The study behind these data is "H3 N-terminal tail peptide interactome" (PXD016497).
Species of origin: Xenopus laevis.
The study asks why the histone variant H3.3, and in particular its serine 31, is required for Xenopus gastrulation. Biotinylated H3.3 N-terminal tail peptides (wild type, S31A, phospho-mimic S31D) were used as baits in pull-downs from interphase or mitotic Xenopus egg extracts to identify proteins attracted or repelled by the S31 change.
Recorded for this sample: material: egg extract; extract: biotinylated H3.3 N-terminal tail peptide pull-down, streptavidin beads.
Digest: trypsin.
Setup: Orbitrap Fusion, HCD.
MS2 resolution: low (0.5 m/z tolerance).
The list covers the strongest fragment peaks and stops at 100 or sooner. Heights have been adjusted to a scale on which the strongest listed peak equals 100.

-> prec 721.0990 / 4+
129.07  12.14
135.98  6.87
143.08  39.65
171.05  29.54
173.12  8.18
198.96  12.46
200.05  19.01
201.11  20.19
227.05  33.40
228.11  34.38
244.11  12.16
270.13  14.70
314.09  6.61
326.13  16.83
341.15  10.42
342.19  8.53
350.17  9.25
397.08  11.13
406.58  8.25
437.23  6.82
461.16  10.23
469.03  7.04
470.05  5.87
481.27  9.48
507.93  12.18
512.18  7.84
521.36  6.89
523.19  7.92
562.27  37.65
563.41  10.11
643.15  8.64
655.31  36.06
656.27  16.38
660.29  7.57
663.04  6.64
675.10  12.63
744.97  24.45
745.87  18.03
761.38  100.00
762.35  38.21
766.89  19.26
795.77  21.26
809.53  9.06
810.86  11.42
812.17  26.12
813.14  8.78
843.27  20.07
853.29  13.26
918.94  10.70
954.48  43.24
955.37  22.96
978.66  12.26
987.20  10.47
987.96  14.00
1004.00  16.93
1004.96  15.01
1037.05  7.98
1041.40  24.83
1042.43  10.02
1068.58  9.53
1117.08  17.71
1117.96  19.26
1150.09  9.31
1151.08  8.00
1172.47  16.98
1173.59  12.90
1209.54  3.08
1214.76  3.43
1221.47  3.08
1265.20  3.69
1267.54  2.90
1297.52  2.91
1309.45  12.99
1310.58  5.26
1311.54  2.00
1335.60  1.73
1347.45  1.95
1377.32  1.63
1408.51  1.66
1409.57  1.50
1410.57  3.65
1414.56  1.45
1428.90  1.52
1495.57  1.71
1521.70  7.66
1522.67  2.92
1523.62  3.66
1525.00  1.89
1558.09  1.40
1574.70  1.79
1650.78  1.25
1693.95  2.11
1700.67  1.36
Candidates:
#1 GLVQANPEVAM(ox)DCIVHM(ox)TQHITSAQR (very likely, 85%)
#2 GLVQANP(ox)EVAM(ox)DCIVHMTQHITSAQR (long shot, 10%)
Modified residues: oxidation on M11 and oxidation on M17
Error: -0.4 ppm
Bonds covered: 12 of 25
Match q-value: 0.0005
Protein's organism: Xenopus laevis
Precursor neutral mass: 2880.367 Da
Order not fixed by the main ion series: G1-L2, Q4-A5, P7-E8, A10-H16, T18-Q19, S23-R26
Fragment annotation under the best match: 461.16: y(4), 562.27: y(5), 675.10: y(6), 406.58: y(7)++, 1041.40: y(9), 521.36: y(9)++, 987.20: y(17)++, 1037.05: y(18)++, 1150.09: y(20)++, 171.05: b(2), 270.13: b(3), 469.03: b(5), 809.53: b(8), 1693.95: b(16), 1297.52: y(23)-H2O++, 143.08: a(2), 563.41: y(5) 13C, 1042.43: y(9) 13C